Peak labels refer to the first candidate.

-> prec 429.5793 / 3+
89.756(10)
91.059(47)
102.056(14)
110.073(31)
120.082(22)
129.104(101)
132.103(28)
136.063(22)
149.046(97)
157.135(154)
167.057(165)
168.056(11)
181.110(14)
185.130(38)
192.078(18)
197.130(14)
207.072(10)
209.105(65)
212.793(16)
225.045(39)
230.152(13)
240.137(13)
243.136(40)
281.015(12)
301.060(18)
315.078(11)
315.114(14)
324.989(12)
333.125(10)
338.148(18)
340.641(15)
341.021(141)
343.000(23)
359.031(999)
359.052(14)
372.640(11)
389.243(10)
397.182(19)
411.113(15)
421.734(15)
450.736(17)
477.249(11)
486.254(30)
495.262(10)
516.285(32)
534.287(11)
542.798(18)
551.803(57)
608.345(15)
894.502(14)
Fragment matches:
132.103 y1 +L
389.243 y3 +KE
894.502 y7
516.285 y8 2+ +H
551.803 y9 2+ +A
608.345 y10 2+ +L
185.130 b2 +AL
243.136 y2-H2O
542.798 y9-H2O 2+
157.135 a2
102.056 immonium E
110.073 immonium H
120.082 immonium F
Sequence: ALAHEKFTKEL (very high, 99%)
Modified residues: none | Calculated mass: 1285.7030 Da | Mass error: +10.1 ppm | Share of listed intensity explained: 19% | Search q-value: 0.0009 | Protein: C-Maf-inducing protein (CMIP, Q8IY22) | Position in protein: 486-496 | Neutral mass: 1285.716 Da

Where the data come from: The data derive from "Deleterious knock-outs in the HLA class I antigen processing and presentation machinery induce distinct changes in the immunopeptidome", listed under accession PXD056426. In terms of species, the sample is from Homo sapiens. Recorded for this sample: strain: HAP1; material: cultured cells; extract: HLA class I immunopeptides (W6/32 immunoprecipitation). No protease digestion was performed before the peptides were measured. Spectra from Q Exactive HF, fragmentation method HCD.